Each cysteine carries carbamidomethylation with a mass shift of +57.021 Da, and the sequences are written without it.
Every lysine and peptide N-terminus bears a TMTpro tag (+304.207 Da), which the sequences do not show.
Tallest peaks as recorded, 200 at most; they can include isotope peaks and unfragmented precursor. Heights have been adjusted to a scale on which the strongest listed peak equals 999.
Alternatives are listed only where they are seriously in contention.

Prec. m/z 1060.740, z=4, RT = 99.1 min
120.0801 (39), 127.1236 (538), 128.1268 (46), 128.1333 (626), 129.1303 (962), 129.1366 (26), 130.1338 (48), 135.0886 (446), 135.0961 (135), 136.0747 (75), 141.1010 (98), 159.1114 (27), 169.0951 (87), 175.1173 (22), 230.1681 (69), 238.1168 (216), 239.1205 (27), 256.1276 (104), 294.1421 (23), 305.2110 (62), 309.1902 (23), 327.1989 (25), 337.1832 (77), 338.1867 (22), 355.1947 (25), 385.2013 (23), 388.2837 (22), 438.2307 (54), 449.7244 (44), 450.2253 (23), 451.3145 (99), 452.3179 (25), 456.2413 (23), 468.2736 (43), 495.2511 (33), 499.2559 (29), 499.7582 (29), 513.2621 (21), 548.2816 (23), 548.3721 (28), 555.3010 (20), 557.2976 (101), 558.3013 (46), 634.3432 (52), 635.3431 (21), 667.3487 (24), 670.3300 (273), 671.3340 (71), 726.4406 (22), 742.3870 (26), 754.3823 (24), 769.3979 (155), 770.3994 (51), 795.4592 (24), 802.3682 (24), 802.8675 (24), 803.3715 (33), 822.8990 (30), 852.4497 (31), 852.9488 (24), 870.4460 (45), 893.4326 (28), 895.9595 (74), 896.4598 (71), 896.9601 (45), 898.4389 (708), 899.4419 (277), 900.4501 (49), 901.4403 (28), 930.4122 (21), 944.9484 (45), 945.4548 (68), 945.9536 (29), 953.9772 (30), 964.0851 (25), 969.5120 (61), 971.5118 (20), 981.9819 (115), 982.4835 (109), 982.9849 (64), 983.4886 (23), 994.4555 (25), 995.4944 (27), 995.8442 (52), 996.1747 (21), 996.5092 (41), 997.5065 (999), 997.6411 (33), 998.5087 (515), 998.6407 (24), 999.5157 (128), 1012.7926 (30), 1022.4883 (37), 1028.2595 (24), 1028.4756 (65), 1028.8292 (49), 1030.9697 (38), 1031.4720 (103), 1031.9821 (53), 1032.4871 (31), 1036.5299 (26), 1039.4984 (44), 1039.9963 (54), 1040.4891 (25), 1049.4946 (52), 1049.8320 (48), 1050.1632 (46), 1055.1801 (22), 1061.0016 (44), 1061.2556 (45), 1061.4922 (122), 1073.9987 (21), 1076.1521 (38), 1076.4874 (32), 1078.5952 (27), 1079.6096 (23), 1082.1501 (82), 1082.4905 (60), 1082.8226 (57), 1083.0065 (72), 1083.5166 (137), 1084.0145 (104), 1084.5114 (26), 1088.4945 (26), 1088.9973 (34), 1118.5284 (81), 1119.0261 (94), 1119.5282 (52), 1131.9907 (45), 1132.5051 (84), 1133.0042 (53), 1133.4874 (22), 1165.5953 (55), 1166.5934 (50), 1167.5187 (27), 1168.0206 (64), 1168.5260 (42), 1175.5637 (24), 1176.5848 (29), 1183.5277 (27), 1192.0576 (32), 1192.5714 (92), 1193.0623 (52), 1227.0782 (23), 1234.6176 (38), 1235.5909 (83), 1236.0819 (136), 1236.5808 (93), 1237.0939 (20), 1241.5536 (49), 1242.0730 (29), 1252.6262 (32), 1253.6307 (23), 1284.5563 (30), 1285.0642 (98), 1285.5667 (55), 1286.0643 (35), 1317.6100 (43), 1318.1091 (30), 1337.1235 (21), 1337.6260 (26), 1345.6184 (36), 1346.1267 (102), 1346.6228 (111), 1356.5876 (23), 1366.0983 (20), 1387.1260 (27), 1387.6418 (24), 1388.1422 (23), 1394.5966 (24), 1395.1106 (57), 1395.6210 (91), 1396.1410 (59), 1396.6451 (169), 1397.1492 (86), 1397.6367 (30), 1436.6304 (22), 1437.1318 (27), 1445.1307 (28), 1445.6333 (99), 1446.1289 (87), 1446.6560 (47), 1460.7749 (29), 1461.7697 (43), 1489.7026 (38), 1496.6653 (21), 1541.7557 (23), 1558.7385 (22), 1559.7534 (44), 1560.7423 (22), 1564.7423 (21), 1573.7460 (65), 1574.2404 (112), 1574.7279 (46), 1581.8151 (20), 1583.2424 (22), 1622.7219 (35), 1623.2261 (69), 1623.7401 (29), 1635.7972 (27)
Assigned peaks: 451.3145 y1, 726.4406 y3, 893.4326 y4, 742.3870 y9^2, 901.4403 y12^2, 944.9484 y13^2, 1030.9697 y15^2, 1131.9907 y17^2, 1167.5187 y18^2, 1284.5563 y20^2, 1366.0983 y21^2, 1394.5966 y22^2, 1445.1307 y23^2, 468.2736 b1, 555.3010 b2, 670.3300 b3, 769.3979 b4, 898.4389 b5, 997.5065 b6, 1165.5953 b8, 1252.6262 b9, 795.4592 y4-98, 852.4497 y12-98^2, 895.9595 y13-98^2, 981.9819 y15-98^2, 1039.4984 y16-98^2, 1083.0065 y17-98^2, 1118.5284 y18-98^2, 1192.0576 y19-98^2, 1345.6184 y22-98^2, 1396.1410 y23-98^2, 1436.6304 y23-17^2, 1234.6176 b9-18, 870.4460 a5, 969.5120 a6, 141.1010 internal PA-28, 169.0951 internal PA, 238.1168 internal PAS-18, 256.1276 internal PAS, 355.1947 internal VPAS, 456.2413 internal PASVT, 513.2621 internal PASVTG, 120.0801 imm(F), 136.0747 imm(Y), 305.2110 cleaved tag, 127.1236 tag reporter, 128.1268 tag reporter, 128.1333 tag reporter, 129.1303 tag reporter, 129.1366 tag reporter, 130.1338 tag reporter, 239.1205 internal PAS-18 M+1, 452.3179 y1 M+1, 671.3340 b3 M+1, 770.3994 b4 M+1, 852.9488 y12-98^2 M+1, 896.4598 y13-98^2 M+1, 896.9601 y13-98^2 M+2, 899.4419 b5 M+1, 900.4501 b5 M+2, 945.4548 y13^2 M+1, 945.9536 y13^2 M+2, 982.4835 y15-98^2 M+1, 982.9849 y15-98^2 M+2, 983.4886 y15-98^2 M+3, 998.5087 b6 M+1, 999.5157 b6 M+2, 1039.9963 y16-98^2 M+1, 1040.4891 y16-98^2 M+2, 1083.5166 y17-98^2 M+1, 1084.0145 y17-98^2 M+2, 1084.5114 y17-98^2 M+3, 1119.0261 y18-98^2 M+1, 1119.5282 y18-98^2 M+2, 1166.5934 b8 M+1, 1168.0206 y18^2 M+1, 1168.5260 y18^2 M+2, 1253.6307 b9 M+1, 1346.1267 y22-98^2 M+1, 1346.6228 y22-98^2 M+2, 1396.6451 y23-98^2 M+1, 1397.1492 y23-98^2 M+2, 1437.1318 y23-17^2 M+1
Candidate: YSDVEVPASVTGYSFASDGDSGTCSPLRHS(+79.97)FQK (85%); or YSDVEVPASVTGYSFASDGDSGTCS(+79.97)PLRHSFQK (10%)
The peaks do not settle the modification site.
Mods: phosphorylation on S30
Share of listed intensity explained: 63%
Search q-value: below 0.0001
Protein: Alpha-adducin (ADD1, P35611)
Species: Homo sapiens

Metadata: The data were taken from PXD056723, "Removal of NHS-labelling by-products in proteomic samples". Organisms in this study: Homo sapiens and Bos taurus. Tryptic digests labelled with TMTpro, quenched/treated with Tris, hydroxylamine or methylamine (or methanol, ammonium hydroxide for protein mix, 3 h); channels pooled and phosphopeptides enriched with magnetic Zr IMAC beads; LC-MS/MS on Orbitrap Ascend. The sample: strain: Expi293; material: cell line tryptic peptides; treatment: pooled quench conditions; extract: phosphopeptide enriched (Zr IMAC); pooled channels: Tris, hydroxylamine, methylamine quench. The peptides come from proteins digested with trypsin. Instrument used: Orbitrap Ascend. Fragmentation used: HCD.